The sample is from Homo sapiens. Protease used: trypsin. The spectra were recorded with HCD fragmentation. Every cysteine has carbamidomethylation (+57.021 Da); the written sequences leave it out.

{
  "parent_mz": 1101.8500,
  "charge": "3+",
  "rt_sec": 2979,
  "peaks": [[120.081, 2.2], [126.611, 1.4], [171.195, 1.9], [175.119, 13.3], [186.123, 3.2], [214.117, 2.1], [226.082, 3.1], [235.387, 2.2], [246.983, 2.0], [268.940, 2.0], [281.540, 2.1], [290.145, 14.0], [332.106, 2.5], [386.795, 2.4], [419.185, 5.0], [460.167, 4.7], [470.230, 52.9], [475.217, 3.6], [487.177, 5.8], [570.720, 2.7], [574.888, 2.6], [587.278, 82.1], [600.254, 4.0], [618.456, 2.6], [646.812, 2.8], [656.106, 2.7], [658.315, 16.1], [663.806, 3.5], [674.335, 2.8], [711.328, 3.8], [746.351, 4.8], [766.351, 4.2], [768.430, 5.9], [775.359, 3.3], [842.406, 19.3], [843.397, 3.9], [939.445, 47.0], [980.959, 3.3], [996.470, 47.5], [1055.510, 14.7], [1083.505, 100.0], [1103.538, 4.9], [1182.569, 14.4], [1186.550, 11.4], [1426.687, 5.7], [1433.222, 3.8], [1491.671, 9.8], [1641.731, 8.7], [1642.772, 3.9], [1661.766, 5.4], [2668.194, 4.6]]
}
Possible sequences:
1. NQDEINKNVMSAFGLTDDQVSGPPSAPAEDR selected as M+1 [90%]
Chemical formula: C137H216N40O53S; Calculated mass: 3301.5157 Da; Measured neutral mass: 3302.528 Da (M+1 peak); Residues whose order the peaks leave open: N1-E4, N6-K7, N8-V9, S11-F13, G14-L15, T16-Q19, P23-S25, P27-A28
Peak labels:
y1 175.119
y2 290.145
y3 419.185
y5 587.278
y6 658.315
y9 939.445
y9²⁺ 470.230
y10 996.470
y11 1083.505
y12 1182.569
y16 1641.731
b4 487.177
b5 600.254
b7 842.406
b9 1055.510
b10 1186.550
b13 1491.671
b13²⁺ 746.351
b15 1661.766
y13-H2O²⁺ 646.812
b2-NH3 226.082
b12-H2O²⁺ 663.806
b14-NH3²⁺ 766.351
internal-NV-CO 186.123
internal-NV 214.117
internal-TDD 332.106
internal-TDDQ 460.167
imm. F 120.081